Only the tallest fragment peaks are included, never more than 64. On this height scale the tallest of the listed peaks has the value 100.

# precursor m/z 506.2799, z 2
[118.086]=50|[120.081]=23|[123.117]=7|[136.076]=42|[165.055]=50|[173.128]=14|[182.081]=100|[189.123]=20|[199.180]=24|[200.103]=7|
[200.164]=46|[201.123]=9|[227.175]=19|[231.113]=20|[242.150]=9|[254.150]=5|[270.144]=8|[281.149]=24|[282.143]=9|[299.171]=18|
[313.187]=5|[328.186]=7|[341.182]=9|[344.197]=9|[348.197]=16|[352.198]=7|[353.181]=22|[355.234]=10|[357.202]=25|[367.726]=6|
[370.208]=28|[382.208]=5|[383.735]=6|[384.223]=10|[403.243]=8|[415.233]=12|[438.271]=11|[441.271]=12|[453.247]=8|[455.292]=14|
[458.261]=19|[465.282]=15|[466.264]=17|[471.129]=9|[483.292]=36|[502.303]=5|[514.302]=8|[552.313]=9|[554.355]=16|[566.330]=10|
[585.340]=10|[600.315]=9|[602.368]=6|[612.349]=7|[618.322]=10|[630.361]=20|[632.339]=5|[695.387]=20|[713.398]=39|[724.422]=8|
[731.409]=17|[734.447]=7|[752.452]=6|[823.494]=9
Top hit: QAVAIFTVY
Certainty: 0.99
Other candidates: n/a
Formula: C49H74N10O13
Precursor error: +1.5 ppm
Matched intensity: 42%
Protein match: Protein unc-93 homolog B1 (UNC93B1, Q9H1C4)
Position in protein: 478-486
Organism: Homo sapiens
Neutral mass: 1010.545 Da
Order taken from the database: Q1-A2
Assignments: 120.081 immonium F | 136.076 immonium Y | 173.128 internal TV-CO | 182.081 y1 | 200.103 b2 | 201.123 internal TV | 242.150 internal AVA | 281.149 y2 | 282.143 b3-NH3 | 299.171 b3 | 352.198 b4-H2O | 353.181 b4-NH3 | 355.234 internal AVAI | 370.208 b4 | 465.282 b5-H2O | 466.264 b5-NH3 | 483.292 b5 | 602.368 a6 | 612.349 b6-H2O | 630.361 b6 | 731.409 b7

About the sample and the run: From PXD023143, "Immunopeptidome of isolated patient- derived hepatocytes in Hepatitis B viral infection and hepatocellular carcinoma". Origin (species): Homo sapiens. Sample conditions: extract: HLA-I bound peptides (immunoprecipitation). The peptides were analyzed without enzymatic digestion. Instrument used: Orbitrap Fusion Lumos. Fragmentation used: HCD.